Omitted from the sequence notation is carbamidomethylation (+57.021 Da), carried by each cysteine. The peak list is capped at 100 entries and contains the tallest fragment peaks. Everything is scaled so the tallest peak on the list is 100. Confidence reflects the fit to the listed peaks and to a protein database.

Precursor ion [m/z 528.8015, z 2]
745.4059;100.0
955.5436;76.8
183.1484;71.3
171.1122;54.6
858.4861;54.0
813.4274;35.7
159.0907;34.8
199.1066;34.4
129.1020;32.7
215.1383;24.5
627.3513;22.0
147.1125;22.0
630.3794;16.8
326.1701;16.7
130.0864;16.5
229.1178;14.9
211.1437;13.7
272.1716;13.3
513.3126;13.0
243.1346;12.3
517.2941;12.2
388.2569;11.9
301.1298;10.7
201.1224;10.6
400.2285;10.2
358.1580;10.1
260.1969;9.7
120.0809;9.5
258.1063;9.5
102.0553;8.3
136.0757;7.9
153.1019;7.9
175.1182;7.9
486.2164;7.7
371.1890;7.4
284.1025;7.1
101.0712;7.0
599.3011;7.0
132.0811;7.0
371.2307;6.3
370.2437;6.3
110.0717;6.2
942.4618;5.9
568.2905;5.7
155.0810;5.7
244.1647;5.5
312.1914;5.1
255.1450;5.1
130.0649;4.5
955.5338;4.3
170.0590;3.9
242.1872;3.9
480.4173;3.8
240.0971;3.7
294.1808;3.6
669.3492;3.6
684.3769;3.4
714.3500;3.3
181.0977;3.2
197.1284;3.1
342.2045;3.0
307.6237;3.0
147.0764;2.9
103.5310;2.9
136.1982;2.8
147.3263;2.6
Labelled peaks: 101.0712: Q immonium, 102.0553: E immonium, 129.1020: y(1)-H2O, 130.0864: y(1)-NH3, 147.1125: y(1), 171.1122: a(2), 181.0977: b(2)-H2O, 183.1484: int. PI-CO, 199.1066: b(2), 201.1224: int. ID-CO, 211.1437: int. PI, 215.1383: int. LE-CO, 229.1178: int. ID, 240.0971: int. EQ-H2O, 242.1872: y(2)-H2O, 243.1346: int. LE, 258.1063: int. EQ, 260.1969: y(2), 294.1808: b(3)-H2O, 312.1914: b(3), 326.1701: int. PID, 342.2045: int. IDL, 358.1580: int. DLE, 370.2437: y(3)-H2O, 371.1890: int. LEQ, 371.2307: y(3)-NH3, 388.2569: y(3), 486.2164: int. DLEQ, 517.2941: y(4), 630.3794: y(5), 669.3492: b(6), 745.4059: y(6), 858.4861: y(7), 955.5436: y(8)
Matches:
  TPIDLEQLK, 99%
Mass error: +2.1 ppm | Intensity explained: 72% | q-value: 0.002 | Observed mass: 1055.588 Da | Residues the ladder does not order: none

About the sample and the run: Protein cleavage by trypsin. MS used: Q Exactive. Fragment peaks have been charge-reduced to 1+ wherever their charge could be determined.